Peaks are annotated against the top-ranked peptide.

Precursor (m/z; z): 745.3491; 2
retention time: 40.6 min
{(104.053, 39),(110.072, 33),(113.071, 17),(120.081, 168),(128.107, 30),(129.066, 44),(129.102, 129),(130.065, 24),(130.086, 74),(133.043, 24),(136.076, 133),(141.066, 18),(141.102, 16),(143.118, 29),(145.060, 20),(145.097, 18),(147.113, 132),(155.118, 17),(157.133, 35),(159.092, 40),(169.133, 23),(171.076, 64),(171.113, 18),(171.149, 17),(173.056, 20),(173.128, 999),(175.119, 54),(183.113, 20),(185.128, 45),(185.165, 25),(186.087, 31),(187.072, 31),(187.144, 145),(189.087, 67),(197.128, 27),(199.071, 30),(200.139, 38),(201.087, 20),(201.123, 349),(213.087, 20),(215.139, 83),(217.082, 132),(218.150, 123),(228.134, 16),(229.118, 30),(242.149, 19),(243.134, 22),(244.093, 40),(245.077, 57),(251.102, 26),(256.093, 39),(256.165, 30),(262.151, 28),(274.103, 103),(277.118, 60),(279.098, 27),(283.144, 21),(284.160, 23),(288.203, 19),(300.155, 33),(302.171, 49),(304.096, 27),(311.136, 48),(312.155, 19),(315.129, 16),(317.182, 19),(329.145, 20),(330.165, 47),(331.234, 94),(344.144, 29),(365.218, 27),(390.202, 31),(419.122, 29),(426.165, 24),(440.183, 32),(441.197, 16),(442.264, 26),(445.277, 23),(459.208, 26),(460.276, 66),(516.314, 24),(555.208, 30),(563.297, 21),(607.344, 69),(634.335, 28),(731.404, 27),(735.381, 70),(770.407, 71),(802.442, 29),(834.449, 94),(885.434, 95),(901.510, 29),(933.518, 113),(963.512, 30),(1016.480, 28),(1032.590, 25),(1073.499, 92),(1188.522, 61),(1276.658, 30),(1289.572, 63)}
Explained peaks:
| m/z | ion |
|---|---|
| 147.113 | y(1)+ +K |
| 218.150 | y(2)+ +A |
| 331.234 | y(3)+ +L |
| 460.276 | y(4)+ +E |
| 607.344 | y(5)+ +F |
| 770.407 | y(6)+ +Y |
| 885.434 | y(7)+ +D |
| 1016.480 | y(8)+ +M |
| 1073.499 | y(9)+ +G |
| 1188.522 | y(10)+ +D |
| 1289.572 | y(11)+ +T |
| 201.123 | b(2)+ +SL |
| 302.171 | b(3)+ +T |
| 129.102 | y(1)-H2O+ |
| 130.086 | y(1)-NH3+ |
| 200.139 | y(2)-H2O+ |
| 442.264 | y(4)-H2O+ |
| 183.113 | b(2)-H2O+ |
| 284.160 | b(3)-H2O+ |
| 173.128 | a(2)+ |
| 145.060 | internal-DG-CO |
| 157.133 | internal-LA-CO |
| 173.056 | internal-DG |
| 185.128 | internal-LA |
| 187.144 | internal-LT-CO |
| 189.087 | internal-TD-CO |
| 197.128 | internal-LT-H2O |
| 199.071 | internal-TD-H2O |
| 215.139 | internal-LT |
| 217.082 | internal-TD |
| 243.134 | internal-EL |
| 251.102 | internal-DY-CO |
| 256.093 | internal-TDG-H2O |
| 274.103 | internal-TDG |
| 277.118 | internal-FE |
| 279.098 | internal-DY |
| 283.144 | internal-YF-CO |
| 304.096 | internal-DGM |
| 311.136 | internal-YF |
| 312.155 | internal-LTD-H2O |
| 330.165 | internal-LTD |
| 390.202 | internal-FEL |
| 419.122 | internal-DGMD |
| 426.165 | internal-DYF |
| 440.183 | internal-YFE |
| 555.208 | internal-DYFE |
| 104.053 | Imm-M |
| 120.081 | Imm-F |
| 136.076 | Imm-Y |
Possible sequences:
1. SLTDGMDYFELAK: 0.99
Chemical formula: C66H100N14O23S; Calculated mass: 1488.6806 Da; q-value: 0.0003

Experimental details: Protease used: trypsin. Mass spectrometer: Q Exactive. Fragmentation method: HCD.